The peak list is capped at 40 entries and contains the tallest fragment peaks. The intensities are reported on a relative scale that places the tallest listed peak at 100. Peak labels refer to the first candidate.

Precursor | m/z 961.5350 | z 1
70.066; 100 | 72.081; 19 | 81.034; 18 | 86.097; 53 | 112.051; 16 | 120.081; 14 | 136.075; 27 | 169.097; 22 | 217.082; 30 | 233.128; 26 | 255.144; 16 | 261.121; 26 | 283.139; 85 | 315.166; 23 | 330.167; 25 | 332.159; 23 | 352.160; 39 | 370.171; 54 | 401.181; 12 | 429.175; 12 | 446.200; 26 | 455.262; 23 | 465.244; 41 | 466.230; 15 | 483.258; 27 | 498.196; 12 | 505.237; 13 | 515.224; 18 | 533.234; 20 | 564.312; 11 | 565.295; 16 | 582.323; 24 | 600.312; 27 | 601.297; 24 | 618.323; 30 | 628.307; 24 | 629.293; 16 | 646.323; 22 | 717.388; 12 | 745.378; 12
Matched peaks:
* 261.121 = b2 +YP
* 332.159 = b3 +A
* 446.200 = b4 +N
* 533.234 = b5 +S
* 646.323 = b6 +I
* 745.378 = b7 +V
* 429.175 = b4-NH3
* 515.224 = b5-H2O
* 628.307 = b6-H2O
* 629.293 = b6-NH3
* 233.128 = a2
* 505.237 = a5
* 618.323 = a6
* 717.388 = a7
* 169.097 = internal PA
* 283.139 = internal PAN
* 315.166 = internal NSI
* 370.171 = internal PANS
* 582.323 = internal PANSIV
* 70.066 = imm. P
* 72.081 = imm. V
* 86.097 = imm. L/I
* 136.075 = imm. Y
First choice: YPANSIVVV (0.99)
Modified residues: none | Formula: C45H72N10O13 | Calculated monoisotopic mass: 960.5280 Da | Precursor error: -0.3 ppm | Bonds covered: 6 of 8 | Species: Homo sapiens

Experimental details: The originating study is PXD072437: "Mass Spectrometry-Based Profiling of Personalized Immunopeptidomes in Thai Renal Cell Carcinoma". The sample originates from Homo sapiens. Sample conditions: material: kidney tumour tissue; clinical group: renal cell carcinoma; extract: HLA class I immunopeptides (W6/32 immunoprecipitation); fraction: 3. The workflow contained no protease digestion step. Spectrometer: Q Exactive HF.